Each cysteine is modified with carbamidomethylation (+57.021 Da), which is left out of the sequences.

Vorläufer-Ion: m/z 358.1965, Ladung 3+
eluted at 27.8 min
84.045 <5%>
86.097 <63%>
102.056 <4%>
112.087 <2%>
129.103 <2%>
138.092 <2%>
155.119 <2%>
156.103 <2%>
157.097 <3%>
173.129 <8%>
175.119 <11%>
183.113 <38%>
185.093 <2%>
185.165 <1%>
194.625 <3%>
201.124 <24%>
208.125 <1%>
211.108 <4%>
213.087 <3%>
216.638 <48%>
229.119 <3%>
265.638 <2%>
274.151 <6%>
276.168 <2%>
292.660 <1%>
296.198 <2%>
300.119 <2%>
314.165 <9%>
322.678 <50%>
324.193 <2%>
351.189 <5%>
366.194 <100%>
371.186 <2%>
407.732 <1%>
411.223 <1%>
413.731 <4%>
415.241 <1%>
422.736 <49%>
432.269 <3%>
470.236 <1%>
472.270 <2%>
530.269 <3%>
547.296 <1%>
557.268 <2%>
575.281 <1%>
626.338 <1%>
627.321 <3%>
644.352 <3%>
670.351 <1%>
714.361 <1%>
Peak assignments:
175.119  y1
432.269  y3
216.638  y3^2
547.296  y4
274.151  y4^2
644.352  y5
322.678  y5^2
366.194  y6^2
422.736  y7^2
472.270  y8^2
229.119  b2
415.241  y3-17
208.125  y3-17^2
530.269  y4-17
265.638  y4-17^2
626.338  y5-18
627.321  y5-17
314.165  y5-17^2
714.361  y6-17
413.731  y7-18^2
211.108  b2-18
324.193  b3-18
411.223  b4-18
102.056  a1
201.124  a2
157.097  internal SP-28
185.093  internal SP
213.087  internal PD
300.119  internal SPD
470.236  internal PDTR
84.045  Imm-E-18
86.097  Imm-L/I
112.087  Imm-R-17
Call: EVISPDTRR
ID confidence: 99%
Molecular formula: C44H77N15O16; Calculated mass: 1071.5673 Da; Precursor error: +0.4 ppm; Share of listed intensity explained: 85%; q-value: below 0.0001; Protein: NADH-cytochrome b5 reductase 3 (Cyb5r3, Q9DCN2); Protein positions: 51-59; Species: Mus musculus; Measured neutral mass: 1071.568 Da; Residues the ladder does not order: T7-R8

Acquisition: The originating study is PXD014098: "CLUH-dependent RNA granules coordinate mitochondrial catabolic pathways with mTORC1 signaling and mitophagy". The sample was obtained from Mus musculus. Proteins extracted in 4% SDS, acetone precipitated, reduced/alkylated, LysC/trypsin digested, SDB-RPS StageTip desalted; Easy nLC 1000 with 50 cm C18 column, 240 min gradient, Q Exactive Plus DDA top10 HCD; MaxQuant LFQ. The proteins were cleaved with trypsin. Dissociation method: HCD.